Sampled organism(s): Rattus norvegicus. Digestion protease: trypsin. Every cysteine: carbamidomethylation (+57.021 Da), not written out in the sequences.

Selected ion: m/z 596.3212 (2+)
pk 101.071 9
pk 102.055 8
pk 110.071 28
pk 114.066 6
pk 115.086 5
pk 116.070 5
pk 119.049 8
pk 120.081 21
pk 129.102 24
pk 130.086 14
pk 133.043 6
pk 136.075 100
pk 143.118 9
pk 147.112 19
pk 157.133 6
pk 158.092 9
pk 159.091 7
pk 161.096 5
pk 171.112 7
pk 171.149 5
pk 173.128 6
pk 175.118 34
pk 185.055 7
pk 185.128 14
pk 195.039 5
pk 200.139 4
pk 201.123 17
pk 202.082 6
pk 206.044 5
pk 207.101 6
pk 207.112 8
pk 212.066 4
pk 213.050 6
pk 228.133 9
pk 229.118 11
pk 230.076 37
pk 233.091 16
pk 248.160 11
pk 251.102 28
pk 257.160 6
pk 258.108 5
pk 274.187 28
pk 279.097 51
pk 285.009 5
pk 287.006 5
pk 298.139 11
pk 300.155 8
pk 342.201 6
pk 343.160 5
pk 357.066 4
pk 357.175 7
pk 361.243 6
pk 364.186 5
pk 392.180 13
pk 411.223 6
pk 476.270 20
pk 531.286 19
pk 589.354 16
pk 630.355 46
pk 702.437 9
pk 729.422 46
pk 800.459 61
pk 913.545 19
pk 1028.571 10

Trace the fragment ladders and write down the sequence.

Charge 2+ and m/z 596.3212 put the neutral mass of the precursor at 1190.628 Da.

y series (read from the C-terminus; start 19.018, water plus a proton):
y1 175.118: +156.100 = R
y2 274.187: +99.069 = V
y4 531.286: +257.099 = a gap that may be A + W, or C(+57.02) + P, or E + Q (this step gives no order)
y5 630.355: +99.069 = V
y6 729.422: +99.067 = V
y7 800.459: +71.037 = A
y8 913.545: +113.086 = L/I
y9 1028.571: +115.026 = D
Delta (MH+ - last y): 163.06 = Y

b ions in order from the N-terminus, measured from a proton (1.007):
b2 279.097: +278.090 = a gap that may be D + Y, or F + M, or M + M(+15.99) (this step gives no order)
b3 392.180: +113.083 = L/I

What the steps support is YDLAVV[257.099 Da]VR; they leave the rest open. Each L may be isoleucine.

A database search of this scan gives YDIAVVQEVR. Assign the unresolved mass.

The gap of 257.099 is QE, calculated 257.101.
The whole peptide comes to 1190.630 Da, against 1190.628 measured.

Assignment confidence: 0.99
Matched peaks: imm(Q) = 101.07 | imm(E) = 102.06 | imm(Y) = 136.08 | int. AV-CO = 143.12 | int. IA-CO = 157.13 | y1-NH3 = 158.09 | int. AV = 171.11 | y1 = 175.12 | int. IA = 185.13 | int. VQ-CO = 200.14 | int. DI-CO = 201.12 | int. VQ = 228.13 | int. DI = 229.12 | a2 = 251.10 | y2-NH3 = 257.16 | int. QE = 258.11 | y2 = 274.19 | b2 = 279.10 | int. DIA = 300.16 | int. VQE = 357.18 | a3 = 364.19 | b3 = 392.18 | y4 = 531.29 | y5 = 630.36 | y6 = 729.42 | y7 = 800.46 | y8 = 913.55 | y9 = 1028.57